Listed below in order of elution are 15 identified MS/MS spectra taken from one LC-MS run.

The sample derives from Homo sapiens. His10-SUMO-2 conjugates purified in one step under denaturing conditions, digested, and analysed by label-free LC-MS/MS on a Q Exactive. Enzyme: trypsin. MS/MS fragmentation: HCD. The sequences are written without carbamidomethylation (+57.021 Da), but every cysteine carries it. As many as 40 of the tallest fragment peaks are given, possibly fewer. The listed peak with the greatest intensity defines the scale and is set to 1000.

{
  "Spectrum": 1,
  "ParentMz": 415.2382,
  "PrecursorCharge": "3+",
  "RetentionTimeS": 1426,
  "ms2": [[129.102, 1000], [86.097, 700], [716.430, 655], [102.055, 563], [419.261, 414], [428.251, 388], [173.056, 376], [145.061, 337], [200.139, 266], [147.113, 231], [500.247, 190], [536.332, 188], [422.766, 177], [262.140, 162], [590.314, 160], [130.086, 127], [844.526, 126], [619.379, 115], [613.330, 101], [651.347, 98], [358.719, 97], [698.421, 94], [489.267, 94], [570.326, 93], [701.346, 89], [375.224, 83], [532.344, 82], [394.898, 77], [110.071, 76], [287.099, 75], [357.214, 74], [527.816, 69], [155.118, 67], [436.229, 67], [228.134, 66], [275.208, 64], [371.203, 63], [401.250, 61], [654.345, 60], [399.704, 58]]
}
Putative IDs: {"[Carbamyl]-ENIKPSLGSKK": 0.99}
Theoretical neutral mass: 1242.6932 Da
Assigned peaks: 129.102: y1-H2O, 86.097: immonium L/I, 716.430: y7, 102.055: immonium E, 419.261: y4, 173.056: b1, 145.061: a1, 200.139: int. NI-CO, 147.113: y1, 536.332: y10++, 422.766: y8++, 130.086: y1-NH3, 844.526: y8, 619.379: y6, 358.719: y7++, 698.421: y7-H2O, 570.326: int. PSLGSK, 532.344: y5, 287.099: b2, 527.816: y10-NH3++, 228.134: int. NI, 275.208: y2, 401.250: y4-H2O

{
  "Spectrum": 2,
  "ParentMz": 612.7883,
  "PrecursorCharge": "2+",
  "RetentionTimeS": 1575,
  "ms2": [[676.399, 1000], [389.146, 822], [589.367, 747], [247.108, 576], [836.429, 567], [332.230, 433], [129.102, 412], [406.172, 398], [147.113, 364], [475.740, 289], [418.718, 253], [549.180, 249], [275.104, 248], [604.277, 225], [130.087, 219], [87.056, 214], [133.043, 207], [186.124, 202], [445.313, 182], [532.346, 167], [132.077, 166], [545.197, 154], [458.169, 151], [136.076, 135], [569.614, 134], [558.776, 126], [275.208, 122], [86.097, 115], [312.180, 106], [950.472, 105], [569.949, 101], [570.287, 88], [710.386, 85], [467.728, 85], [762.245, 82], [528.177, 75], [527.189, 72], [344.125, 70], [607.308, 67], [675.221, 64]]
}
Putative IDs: {"[Gln->pyro-Glu]-QYNCSGSLGKK": 0.99}
Theoretical neutral mass: 1223.5605 Da
Assigned peaks: 676.399: y7, 389.146: b3, 589.367: y6, 247.108: a2, 836.429: y8, 332.230: y3, 129.102: y1-H2O, 147.113: y1, 475.740: y9++, 418.718: y8++, 549.180: b4, 275.104: b2, 604.277: precursor-NH3++, 130.087: y1-NH3, 87.056: immonium N, 133.043: immonium C(cam), 186.124: int. GK, 445.313: y4, 532.346: y5, 136.076: immonium Y, 275.208: y2, 86.097: immonium L/I, 950.472: y9, 762.245: b7-H2O, 675.221: b6-H2O

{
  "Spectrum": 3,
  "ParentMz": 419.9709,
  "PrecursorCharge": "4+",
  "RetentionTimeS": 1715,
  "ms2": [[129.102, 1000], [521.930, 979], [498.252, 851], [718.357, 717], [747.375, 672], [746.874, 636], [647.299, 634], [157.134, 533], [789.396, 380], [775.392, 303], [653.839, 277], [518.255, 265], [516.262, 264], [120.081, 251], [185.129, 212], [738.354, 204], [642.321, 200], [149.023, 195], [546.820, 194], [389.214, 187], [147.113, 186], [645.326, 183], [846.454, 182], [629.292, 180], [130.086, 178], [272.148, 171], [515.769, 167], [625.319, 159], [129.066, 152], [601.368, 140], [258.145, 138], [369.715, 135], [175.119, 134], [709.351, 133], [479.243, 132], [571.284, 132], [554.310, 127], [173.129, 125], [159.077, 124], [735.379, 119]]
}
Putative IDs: {"LAGEERVFKEENQK": 0.99}
Theoretical neutral mass: 1675.8529 Da
Assigned peaks: 129.102: y1-H2O, 521.930: y13+++, 498.252: y12+++, 718.357: y11++, 747.375: y12++ isotope, 746.874: y12++, 647.299: y5, 157.134: a2, 775.392: y6, 653.839: y10++, 518.255: y4, 120.081: immonium F, 185.129: b2, 738.354: y12-NH3++, 389.214: y3, 147.113: y1, 645.326: y10-NH3++, 629.292: y5-H2O, 130.086: y1-NH3, 129.066: int. AG, 258.145: y2-NH3, 709.351: y11-H2O++, 479.243: y11+++

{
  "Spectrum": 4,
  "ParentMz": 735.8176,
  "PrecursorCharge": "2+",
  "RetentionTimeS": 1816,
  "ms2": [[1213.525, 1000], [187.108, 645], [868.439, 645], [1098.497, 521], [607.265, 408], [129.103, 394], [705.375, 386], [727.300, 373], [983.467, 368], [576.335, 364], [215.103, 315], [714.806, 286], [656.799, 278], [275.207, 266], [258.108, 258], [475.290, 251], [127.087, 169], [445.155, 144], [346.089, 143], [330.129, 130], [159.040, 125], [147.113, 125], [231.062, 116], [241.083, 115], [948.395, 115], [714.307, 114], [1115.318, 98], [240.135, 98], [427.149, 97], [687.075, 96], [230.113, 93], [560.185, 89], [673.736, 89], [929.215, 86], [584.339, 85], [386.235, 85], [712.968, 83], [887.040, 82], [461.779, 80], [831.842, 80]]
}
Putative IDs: {"[Carbamyl]-DVDDDYETAEKK": 0.99}
Theoretical neutral mass: 1469.6158 Da
Assigned peaks: 1213.525: y10, 187.108: int. VD-CO, 868.439: y7, 1098.497: y9, 607.265: y10++, 129.103: y1-H2O, 705.375: y6, 727.300: precursor-NH3++, 983.467: y8, 576.335: y5, 215.103: int. VD, 656.799: y11++, 275.207: y2, 258.108: b2, 475.290: y4, 445.155: int. VDDD, 346.089: int. DDD, 330.129: int. VDD, 159.040: b1, 147.113: y1, 231.062: int. DD, 230.113: a2, 386.235: y3-H2O

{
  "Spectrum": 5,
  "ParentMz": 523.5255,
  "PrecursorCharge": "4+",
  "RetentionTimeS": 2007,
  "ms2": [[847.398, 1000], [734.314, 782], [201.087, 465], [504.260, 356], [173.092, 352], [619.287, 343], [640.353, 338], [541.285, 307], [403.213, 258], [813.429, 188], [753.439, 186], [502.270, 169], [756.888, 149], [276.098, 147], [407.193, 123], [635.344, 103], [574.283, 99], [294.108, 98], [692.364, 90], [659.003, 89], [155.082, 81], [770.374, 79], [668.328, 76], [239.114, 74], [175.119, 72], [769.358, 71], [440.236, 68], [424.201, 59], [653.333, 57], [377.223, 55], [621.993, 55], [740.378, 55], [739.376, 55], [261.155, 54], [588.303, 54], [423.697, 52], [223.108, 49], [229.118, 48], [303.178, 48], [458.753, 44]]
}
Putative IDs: {"VQTHLENPTRYHLQQAR": 0.90}
Theoretical neutral mass: 2090.0770 Da
Assigned peaks: 813.429: y13++, 502.270: y4, 756.888: y12++, 635.344: y10++, 692.364: y11++, 175.119: y1, 621.993: y15+++, 588.303: y14+++

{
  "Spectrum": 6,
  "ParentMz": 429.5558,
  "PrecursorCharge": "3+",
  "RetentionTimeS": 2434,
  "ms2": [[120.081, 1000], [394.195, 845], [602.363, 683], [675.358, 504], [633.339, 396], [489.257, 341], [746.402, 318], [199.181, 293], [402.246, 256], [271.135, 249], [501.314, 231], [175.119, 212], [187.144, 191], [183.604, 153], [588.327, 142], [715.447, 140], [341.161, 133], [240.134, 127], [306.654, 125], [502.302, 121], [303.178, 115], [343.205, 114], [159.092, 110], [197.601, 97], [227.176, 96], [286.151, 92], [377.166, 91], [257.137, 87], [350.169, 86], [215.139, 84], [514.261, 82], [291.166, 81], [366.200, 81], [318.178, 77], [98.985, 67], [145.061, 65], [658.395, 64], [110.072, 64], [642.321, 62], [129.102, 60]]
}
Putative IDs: {"[Carbamyl]-RGHFASVWQR": 0.99}
Theoretical neutral mass: 1285.6428 Da
Assigned peaks: 120.081: immonium F, 394.195: b3, 675.358: y5, 489.257: y3, 746.402: y6, 271.135: b4++, 175.119: y1, 588.327: y4, 341.161: b6-H2O++, 306.654: b5++, 303.178: y2, 159.092: immonium W, 197.601: b3++, 286.151: y2-NH3, 377.166: b3-NH3, 257.137: b2, 350.169: b6++, 366.200: a3, 110.072: immonium H

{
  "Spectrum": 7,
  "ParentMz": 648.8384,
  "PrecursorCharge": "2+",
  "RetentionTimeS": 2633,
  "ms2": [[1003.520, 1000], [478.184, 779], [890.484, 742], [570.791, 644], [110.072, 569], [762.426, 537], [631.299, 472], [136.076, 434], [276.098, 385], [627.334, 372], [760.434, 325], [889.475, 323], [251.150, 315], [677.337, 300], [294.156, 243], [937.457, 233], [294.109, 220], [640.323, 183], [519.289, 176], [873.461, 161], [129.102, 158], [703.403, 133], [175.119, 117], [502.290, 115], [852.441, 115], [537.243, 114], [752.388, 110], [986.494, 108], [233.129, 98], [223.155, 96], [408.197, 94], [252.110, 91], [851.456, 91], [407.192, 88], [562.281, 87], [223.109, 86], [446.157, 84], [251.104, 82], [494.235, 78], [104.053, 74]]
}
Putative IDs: {"[Carbamyl]-LHNELQSGSLR": 0.99}
Theoretical neutral mass: 1295.6582 Da
Assigned peaks: 1003.520: y9, 570.791: y10++, 110.072: immonium H, 760.434: y7, 889.475: y8, 294.156: b2, 640.323: precursor-NH3++, 519.289: y5, 129.102: a1, 175.119: y1, 537.243: b4, 986.494: y9-NH3, 408.197: b3, 562.281: y10-NH3++, 494.235: int. HNEL

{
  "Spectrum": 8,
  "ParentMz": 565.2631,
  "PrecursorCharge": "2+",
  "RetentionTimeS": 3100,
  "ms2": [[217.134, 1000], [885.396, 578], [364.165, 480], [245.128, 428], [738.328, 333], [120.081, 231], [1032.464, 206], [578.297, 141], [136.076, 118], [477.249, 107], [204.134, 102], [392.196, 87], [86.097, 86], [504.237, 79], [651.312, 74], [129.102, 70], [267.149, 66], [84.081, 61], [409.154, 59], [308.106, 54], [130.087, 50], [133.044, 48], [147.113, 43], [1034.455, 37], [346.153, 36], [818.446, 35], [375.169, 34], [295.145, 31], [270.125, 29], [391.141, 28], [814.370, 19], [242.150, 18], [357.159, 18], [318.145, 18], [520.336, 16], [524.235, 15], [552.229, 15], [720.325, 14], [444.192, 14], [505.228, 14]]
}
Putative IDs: {"PFFCTICGK": 0.99}
Theoretical neutral mass: 1128.5096 Da
Assigned peaks: 217.134: a2, 885.396: y7, 364.165: y3, 245.128: b2, 738.328: y6, 120.081: immonium F, 1032.464: y8, 578.297: y5, 477.249: y4, 204.134: y2, 392.196: b3, 86.097: immonium L/I, 129.102: y1-H2O, 267.149: int. FF-CO, 84.081: immonium K-NH3, 409.154: int. FCT, 308.106: int. FC, 130.087: y1-NH3, 133.044: immonium C(cam), 147.113: y1, 346.153: y3-H2O, 375.169: int. CTI, 295.145: int. FF, 391.141: int. FCT-H2O, 357.159: int. CTI-H2O, 524.235: a4, 552.229: b4

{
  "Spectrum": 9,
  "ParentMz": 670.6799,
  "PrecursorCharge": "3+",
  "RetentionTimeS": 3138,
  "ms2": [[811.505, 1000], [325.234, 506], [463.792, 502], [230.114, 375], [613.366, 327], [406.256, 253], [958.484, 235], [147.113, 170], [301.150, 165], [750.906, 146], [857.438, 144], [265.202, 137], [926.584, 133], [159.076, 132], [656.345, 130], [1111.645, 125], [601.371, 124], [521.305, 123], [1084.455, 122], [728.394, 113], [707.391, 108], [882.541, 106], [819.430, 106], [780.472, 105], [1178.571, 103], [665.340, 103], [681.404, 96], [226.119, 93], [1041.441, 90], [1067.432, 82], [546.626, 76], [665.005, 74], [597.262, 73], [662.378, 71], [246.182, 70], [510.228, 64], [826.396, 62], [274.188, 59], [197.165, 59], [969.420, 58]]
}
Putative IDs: {"[Carbamyl]-SLEHSGSLDDPNRISLVK": 0.90}
Theoretical neutral mass: 2009.0178 Da
Assigned peaks: 811.505: y7-H2O, 463.792: y8++, 406.256: y7-H2O++, 147.113: y1, 750.906: y14++, 926.584: y8, 521.305: y9++, 1084.455: b10, 707.391: y13++, 819.430: y15++, 665.340: precursor-NH3+++ isotope, 681.404: int. PNRISL, 226.119: b2-H2O, 546.626: y15+++, 665.005: precursor-NH3+++, 597.262: b5, 246.182: y2, 510.228: b4, 826.396: b15++, 969.420: b9

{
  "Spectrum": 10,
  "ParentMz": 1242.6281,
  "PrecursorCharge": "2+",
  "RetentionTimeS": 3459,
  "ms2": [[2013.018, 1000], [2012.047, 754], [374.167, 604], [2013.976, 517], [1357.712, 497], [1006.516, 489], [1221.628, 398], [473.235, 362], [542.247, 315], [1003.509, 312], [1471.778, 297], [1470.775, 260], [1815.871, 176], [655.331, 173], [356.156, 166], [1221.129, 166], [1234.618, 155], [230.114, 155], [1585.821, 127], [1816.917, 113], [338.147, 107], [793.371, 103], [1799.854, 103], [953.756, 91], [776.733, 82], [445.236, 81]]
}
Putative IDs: {"[Carbamyl]-TTQVPVTEDLPKEPLGSTNSEAK": 0.90}
Theoretical neutral mass: 2483.2391 Da
Assigned peaks: 2012.047: y19, 374.167: b3, 1357.712: y13, 1006.516: y19++, 473.235: b4, 542.247: int. PVTED, 1003.509: y10, 1471.778: y14 isotope, 1470.775: y14, 1815.871: y17, 655.331: int. PVTEDL, 356.156: b3-H2O, 230.114: int. TQ, 1585.821: y15, 793.371: y8

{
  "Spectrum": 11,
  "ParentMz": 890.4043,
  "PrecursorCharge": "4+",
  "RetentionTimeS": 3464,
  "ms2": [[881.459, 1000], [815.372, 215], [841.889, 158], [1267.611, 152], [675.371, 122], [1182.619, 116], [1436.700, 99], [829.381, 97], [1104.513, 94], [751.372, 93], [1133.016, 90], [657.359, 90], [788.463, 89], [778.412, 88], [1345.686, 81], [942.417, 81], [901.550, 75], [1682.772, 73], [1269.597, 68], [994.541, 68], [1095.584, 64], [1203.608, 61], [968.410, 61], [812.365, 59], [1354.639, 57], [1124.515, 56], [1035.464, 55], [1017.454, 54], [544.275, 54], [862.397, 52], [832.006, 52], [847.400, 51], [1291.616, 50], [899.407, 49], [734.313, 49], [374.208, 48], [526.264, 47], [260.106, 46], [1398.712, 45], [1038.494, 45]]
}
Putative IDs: {"QMSVNSSIMGMQGPNLSNPCASPQVQPM[Oxidation]HSEAK": 0.90}
Theoretical neutral mass: 3557.5830 Da
Assigned peaks: 815.372: y7, 841.889: y15++, 1267.611: y11, 829.381: b8-H2O, 1104.513: y20++, 751.372: y7-CH4SO, 1133.016: y21++, 942.417: y17++, 1682.772: y15, 1203.608: y11-CH4SO, 1354.639: y12, 1124.515: y21-NH3++, 1035.464: b10, 1017.454: b10-H2O, 847.400: b8, 734.313: b7, 526.264: int. PNLSN, 260.106: b2

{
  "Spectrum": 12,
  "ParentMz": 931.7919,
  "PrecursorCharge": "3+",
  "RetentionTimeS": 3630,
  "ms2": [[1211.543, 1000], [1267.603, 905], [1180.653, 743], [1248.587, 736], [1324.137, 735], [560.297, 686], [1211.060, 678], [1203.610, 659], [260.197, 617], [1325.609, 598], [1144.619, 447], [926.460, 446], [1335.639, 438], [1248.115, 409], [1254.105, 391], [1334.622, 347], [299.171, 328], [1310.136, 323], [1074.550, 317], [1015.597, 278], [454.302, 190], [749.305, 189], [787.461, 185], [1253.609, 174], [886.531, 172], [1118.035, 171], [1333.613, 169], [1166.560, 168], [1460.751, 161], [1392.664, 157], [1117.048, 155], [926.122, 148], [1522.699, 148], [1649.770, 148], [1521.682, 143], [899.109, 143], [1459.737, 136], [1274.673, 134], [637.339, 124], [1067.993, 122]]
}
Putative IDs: {"VAQYVVREEEMGEEEEVEREIIK": 0.99}
Theoretical neutral mass: 2792.3538 Da
Assigned peaks: 1267.603: b21++, 1324.137: b22++, 1211.060: b20++, 1203.610: b10, 260.197: y2, 1144.619: y9, 926.460: precursor-NH3+++ isotope, 1248.115: y20++, 1334.622: b11, 299.171: b3, 1074.550: b9, 1015.597: y8, 787.461: y6, 886.531: y7, 1166.560: y19++, 1460.751: y12 isotope, 1117.048: y18++, 926.122: precursor-NH3+++, 1649.770: b14, 1459.737: y12, 637.339: y10++

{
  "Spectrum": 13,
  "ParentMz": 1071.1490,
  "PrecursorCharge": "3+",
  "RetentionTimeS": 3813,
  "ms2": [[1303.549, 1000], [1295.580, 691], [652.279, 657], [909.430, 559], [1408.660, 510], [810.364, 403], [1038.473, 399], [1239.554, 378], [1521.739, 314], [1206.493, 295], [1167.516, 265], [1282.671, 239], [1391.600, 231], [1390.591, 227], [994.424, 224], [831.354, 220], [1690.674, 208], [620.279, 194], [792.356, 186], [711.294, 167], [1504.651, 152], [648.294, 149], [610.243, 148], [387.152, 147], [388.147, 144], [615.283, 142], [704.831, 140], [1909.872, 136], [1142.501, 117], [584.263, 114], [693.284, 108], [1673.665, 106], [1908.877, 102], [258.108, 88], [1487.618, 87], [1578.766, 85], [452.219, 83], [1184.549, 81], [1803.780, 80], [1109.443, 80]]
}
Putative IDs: {"DIDHETVVEEQIIGENSPPDYSEYM[Oxidation]TGK": 0.99}
Theoretical neutral mass: 3210.4187 Da
Assigned peaks: 1303.549: y11, 1295.580: b11, 652.279: y11++, 909.430: b8, 1408.660: b12, 810.364: b7, 1038.473: b9, 1239.554: y11-CH4SO, 1521.739: b13, 1206.493: y10, 1167.516: b10, 1391.600: y12 isotope, 1390.591: y12, 994.424: y8, 831.354: y7, 1690.674: y15, 620.279: y11-CH4SO++, 792.356: b7-H2O, 711.294: b6, 648.294: b11++, 610.243: b5, 387.152: int. EEQ, 388.147: int. GENS, 615.283: y5, 704.831: b12++, 1909.872: b17 isotope, 1142.501: y10-CH4SO, 584.263: b10++, 693.284: b6-H2O, 1673.665: y15-NH3, 1908.877: b17, 258.108: int. EQ, 1487.618: y13-NH3, 1578.766: b14, 452.219: y4, 1803.780: y16, 1109.443: y9

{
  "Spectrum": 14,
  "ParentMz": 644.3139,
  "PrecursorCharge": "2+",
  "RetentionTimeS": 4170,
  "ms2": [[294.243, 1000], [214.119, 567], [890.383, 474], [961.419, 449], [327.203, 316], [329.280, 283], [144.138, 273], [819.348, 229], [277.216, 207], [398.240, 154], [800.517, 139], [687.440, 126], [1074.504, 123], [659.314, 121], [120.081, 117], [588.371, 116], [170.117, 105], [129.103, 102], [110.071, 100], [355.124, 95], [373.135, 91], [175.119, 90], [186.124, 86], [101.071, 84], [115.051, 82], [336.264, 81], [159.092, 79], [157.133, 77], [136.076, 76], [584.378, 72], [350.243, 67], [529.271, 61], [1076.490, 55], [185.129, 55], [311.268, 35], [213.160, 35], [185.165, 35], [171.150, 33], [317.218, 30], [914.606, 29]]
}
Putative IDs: {"[Carbamyl]-AVLAACSSYFR": 0.99}
Theoretical neutral mass: 1286.6078 Da
Assigned peaks: 214.119: b2, 890.383: y7, 961.419: y8, 327.203: b3, 819.348: y6, 398.240: b4, 1074.504: y9, 659.314: y5, 120.081: immonium F, 175.119: y1, 186.124: a2, 115.051: b1, 157.133: int. LA-CO, 136.076: immonium Y, 185.129: int. LA, 213.160: int. VL, 185.165: int. VL-CO

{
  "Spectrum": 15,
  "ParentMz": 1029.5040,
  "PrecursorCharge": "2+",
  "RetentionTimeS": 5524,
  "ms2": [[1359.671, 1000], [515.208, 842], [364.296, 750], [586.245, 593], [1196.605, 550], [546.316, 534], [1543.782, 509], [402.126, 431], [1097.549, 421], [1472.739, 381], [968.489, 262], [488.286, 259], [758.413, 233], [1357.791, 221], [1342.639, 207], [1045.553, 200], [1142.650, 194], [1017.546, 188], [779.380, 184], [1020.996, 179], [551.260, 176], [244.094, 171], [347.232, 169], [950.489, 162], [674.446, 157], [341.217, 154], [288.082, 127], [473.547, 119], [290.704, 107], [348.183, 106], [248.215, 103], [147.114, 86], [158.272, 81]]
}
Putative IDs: {"[Carbamyl]-DENLALYVENQFREFK": 0.99}
Theoretical neutral mass: 2056.9854 Da
Assigned peaks: 1359.671: y10, 515.208: b4, 586.245: b5, 1196.605: y9, 1543.782: y12, 402.126: b3, 1097.549: y8, 1472.739: y11, 968.489: y7, 1342.639: y10-NH3, 1020.996: precursor-NH3++, 244.094: int. EN, 950.489: y15++, 288.082: b2, 147.114: y1